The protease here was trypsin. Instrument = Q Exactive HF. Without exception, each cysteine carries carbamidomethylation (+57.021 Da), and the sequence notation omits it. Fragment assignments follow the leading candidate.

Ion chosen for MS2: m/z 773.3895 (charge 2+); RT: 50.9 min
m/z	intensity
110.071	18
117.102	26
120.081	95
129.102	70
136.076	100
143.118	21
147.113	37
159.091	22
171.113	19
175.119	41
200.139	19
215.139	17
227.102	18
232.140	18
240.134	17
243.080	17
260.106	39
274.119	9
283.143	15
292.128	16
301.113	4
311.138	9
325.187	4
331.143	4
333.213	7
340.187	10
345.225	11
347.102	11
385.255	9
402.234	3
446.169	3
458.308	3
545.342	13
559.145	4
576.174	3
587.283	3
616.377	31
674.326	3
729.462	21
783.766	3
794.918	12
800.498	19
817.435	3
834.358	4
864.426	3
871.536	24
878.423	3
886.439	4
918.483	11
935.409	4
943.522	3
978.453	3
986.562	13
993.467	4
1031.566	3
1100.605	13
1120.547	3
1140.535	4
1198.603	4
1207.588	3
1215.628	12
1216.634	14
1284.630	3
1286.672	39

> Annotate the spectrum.
y1 at 175.119, y2 at 232.140, y3 at 345.225, y4 at 458.308, y5 at 545.342, y6 at 616.377, y7 at 729.462, y8 at 800.498, y9 at 871.536, y10 at 986.562, y11 at 1100.605, y12 at 1215.628, y13 at 1286.672, b2 at 260.106, b3 at 331.143, b4 at 446.169, y12-NH3 at 1198.603, ADN internal at 301.113, CAD internal at 347.102, y12 iso1 at 1216.634

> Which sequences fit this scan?
VCADNDAAIASIIGR (0.99)
Further peaks fit a co-eluting peptide: FGSLFDANQTMVSK [z=2] - y1 at 147.113, b3 at 292.128, y3 at 333.213, y9 at 993.467, y10 at 1140.535